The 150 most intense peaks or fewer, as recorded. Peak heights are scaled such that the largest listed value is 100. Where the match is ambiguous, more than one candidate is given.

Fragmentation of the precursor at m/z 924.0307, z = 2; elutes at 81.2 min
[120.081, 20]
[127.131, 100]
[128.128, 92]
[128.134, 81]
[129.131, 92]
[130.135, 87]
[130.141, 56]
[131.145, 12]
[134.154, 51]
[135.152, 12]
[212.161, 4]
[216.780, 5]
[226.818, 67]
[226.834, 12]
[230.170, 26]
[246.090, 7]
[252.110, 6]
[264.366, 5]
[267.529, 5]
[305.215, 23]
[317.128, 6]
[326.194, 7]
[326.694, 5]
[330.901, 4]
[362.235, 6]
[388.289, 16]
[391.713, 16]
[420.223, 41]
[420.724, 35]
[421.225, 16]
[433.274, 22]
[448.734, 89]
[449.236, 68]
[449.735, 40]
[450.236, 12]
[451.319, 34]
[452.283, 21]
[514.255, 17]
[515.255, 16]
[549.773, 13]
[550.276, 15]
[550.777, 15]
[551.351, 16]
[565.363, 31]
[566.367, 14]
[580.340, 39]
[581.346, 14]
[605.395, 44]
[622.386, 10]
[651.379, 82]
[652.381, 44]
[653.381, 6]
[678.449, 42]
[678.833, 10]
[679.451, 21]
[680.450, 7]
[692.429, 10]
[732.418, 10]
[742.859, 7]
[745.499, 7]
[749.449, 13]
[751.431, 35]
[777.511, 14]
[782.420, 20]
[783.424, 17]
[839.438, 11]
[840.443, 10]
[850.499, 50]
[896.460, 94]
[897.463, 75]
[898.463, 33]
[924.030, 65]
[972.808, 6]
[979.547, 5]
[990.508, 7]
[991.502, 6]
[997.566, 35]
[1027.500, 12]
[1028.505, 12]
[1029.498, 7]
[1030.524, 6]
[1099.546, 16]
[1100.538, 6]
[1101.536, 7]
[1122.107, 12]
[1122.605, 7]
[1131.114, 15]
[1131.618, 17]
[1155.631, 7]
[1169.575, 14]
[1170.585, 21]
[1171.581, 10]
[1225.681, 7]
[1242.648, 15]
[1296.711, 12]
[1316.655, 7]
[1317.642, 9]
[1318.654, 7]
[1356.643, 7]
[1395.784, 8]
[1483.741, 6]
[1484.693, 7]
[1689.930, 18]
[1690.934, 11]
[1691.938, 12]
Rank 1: (+304.21)-FVAEVFTGSPGK(+304.21) [confident, 99%]
PTMs: a TMTpro tag on the N-terminus and a TMTpro tag on K12
Chemical formula: C74[13C]14H137N15[15N]4O23
Mass error: -0.9 ppm
Explained intensity: 41%
Bond coverage: 10 of 11
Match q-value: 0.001
Measured neutral mass: 1846.047 Da
Ion assignments: 120.081 is imm(F), 127.131 is reporter ion, 128.128 is reporter ion, 128.134 is reporter ion, 129.131 is reporter ion, 130.135 is reporter ion, 130.141 is reporter ion, 131.145 is reporter ion, 134.154 is reporter ion, 135.152 is reporter ion, 305.215 is cleaved tag, 451.319 is y1, 452.283 is b1, 551.351 is b2, 605.395 is y3, 622.386 is b3, 692.429 is y4, 732.418 is y5-NH3, 749.449 is y5, 751.431 is b4, 850.499 is b5, 924.030 is precursor++, 979.547 is b6-H2O, 997.566 is b6, 1155.631 is b8, 1225.681 is y9, 1296.711 is y10, 1395.784 is y11

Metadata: Protein digestion was performed with trypsin. Source instrument: Orbitrap Fusion Lumos.